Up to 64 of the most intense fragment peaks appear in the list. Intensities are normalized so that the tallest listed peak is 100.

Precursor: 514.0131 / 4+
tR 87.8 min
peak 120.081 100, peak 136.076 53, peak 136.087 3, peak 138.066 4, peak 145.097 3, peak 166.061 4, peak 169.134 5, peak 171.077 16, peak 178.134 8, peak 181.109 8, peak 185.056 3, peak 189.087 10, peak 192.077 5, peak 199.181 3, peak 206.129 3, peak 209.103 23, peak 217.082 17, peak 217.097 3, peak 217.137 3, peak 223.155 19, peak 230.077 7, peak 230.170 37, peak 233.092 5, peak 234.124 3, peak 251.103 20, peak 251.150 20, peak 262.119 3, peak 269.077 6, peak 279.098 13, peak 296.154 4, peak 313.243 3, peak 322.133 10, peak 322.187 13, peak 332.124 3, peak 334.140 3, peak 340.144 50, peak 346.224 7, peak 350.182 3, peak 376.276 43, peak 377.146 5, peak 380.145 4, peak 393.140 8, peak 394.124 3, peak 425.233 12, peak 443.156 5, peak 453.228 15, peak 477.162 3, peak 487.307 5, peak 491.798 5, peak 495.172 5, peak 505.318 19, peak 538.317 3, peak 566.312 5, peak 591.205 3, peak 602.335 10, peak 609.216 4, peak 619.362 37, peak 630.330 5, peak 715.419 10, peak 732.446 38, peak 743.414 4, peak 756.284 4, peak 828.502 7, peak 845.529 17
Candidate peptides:
  TDYDNFLMAHLINEK(tmt) (99%)
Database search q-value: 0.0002; Measured neutral mass: 2052.023 Da; Order not shown by the fragments: T1-D2, L7-A9
Marked peaks:
- 120.081: immonium F
- 136.076: immonium Y
- 181.109: AH-CO internal
- 189.087: a2
- 209.103: AH internal
- 217.082: b2
- 223.155: HL-CO internal
- 230.077: DN internal
- 230.170: tag ion
- 234.124: NF-CO internal
- 251.103: DY-CO internal
- 251.150: HL internal
- 262.119: NF internal
- 279.098: DY internal
- 322.187: AHL internal
- 340.144: MAH internal
- 376.276: y1
- 377.146: DNF internal
- 380.145: b3
- 393.140: YDN internal
- 394.124: DYD internal
- 453.228: LMAH internal
- 477.162: b4-H2O
- 487.307: y2-H2O
- 491.798: y6²⁺
- 495.172: b4
- 505.318: y2
- 591.205: b5-H2O
- 602.335: y3-NH3
- 609.216: b5
- 619.362: y3
- 715.419: y4-NH3
- 732.446: y4
- 756.284: b6
- 828.502: y5-NH3
- 845.529: y5

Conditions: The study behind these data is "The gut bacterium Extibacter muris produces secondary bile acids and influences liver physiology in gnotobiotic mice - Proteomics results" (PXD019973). Material from Mus musculus was analysed. Recorded for this sample: material: liver. Digestion was done with trypsin. Instrument for these spectra: Q Exactive HF.